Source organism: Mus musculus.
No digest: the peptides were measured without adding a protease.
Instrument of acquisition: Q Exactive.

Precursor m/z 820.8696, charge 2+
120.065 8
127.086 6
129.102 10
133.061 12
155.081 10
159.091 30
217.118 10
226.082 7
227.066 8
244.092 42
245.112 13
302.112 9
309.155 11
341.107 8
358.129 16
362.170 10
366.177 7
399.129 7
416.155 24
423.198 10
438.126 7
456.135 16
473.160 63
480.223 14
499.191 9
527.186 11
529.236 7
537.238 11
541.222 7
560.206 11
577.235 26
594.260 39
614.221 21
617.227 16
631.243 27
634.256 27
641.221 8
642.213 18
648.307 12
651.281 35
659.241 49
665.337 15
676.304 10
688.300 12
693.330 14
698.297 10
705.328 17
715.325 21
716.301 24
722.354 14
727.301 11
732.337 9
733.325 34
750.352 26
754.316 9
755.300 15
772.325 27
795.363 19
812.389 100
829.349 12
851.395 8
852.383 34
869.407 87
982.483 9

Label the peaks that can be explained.
120.065 is y_1, 715.325 is y_7, 812.389 is y_8, 869.407 is y_9, 982.483 is y_10, 244.092 is b_2, 358.129 is b_3, 473.160 is b_4, 659.241 is b_5, 772.325 is b_6, 829.349 is b_7, 795.363 is y_8-NH3, 851.395 is y_9-H2O, 852.383 is y_9-NH3, 226.082 is b_2-H2O, 227.066 is b_2-NH3, 341.107 is b_3-NH3, 456.135 is b_4-NH3, 641.221 is b_5-H2O, 642.213 is b_5-NH3, 754.316 is b_6-H2O, 755.300 is b_6-NH3, 631.243 is a_5, 127.086 is internal GP-CO, 155.081 is internal GP, 302.112 is internal DW, 309.155 is internal PPN, 366.177 is internal GPPN, 416.155 is internal NDW, 423.198 is internal PPNN, 529.236 is internal NDWI, 537.238 is internal PPNNN, 594.260 is internal PPNNNG, 159.091 is immonium W

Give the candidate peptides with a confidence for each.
{"DQNDWIGPPNNNGVT": "99%"}

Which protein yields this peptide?
Pancreatic alpha-amylase 2a5 (Amy2a5, P00688), residues 365 to 379; number of other genes with the same peptide: 3.

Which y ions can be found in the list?
y1, y7, y8, y9 and y10.

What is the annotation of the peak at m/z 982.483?
The peak at m/z 982.483 is y_10: the last 10 residues (IGPPNNNGVT), charge 1+.

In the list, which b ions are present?
b2, b3, b4, b5, b6 and b7.